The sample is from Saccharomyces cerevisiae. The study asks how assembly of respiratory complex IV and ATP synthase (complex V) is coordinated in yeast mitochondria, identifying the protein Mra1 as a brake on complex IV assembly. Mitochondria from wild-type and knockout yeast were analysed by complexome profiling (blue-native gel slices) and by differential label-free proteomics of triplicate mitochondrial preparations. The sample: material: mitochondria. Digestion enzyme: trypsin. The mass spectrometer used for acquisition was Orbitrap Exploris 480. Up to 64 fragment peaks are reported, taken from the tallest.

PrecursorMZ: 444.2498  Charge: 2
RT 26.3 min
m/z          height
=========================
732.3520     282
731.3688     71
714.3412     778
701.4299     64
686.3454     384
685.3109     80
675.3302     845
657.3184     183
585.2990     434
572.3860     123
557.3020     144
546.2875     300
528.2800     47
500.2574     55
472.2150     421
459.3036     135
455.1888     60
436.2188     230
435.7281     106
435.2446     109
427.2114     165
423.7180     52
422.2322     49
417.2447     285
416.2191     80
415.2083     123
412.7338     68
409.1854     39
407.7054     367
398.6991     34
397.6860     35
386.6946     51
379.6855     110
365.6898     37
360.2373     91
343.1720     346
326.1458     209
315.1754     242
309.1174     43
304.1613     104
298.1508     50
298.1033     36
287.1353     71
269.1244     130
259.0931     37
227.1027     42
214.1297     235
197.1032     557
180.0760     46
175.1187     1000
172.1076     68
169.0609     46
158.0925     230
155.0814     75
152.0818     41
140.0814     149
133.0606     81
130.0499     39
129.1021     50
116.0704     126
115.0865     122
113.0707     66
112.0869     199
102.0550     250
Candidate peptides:
1. EGELVK[+57.0215]R (likely, 75%)
Observed mass: 886.485 Da
Marked peaks: 102.0550 [a1], 112.0869 [imm. R-NH3], 158.0925 [y1-NH3], 169.0609 [b2-H2O], 175.1187 [y1], 298.1033 [b3-H2O], 360.2373 [y2], 435.2446 [p-H2O 2+], 459.3036 [y3], 572.3860 [y4], 701.4299 [y5]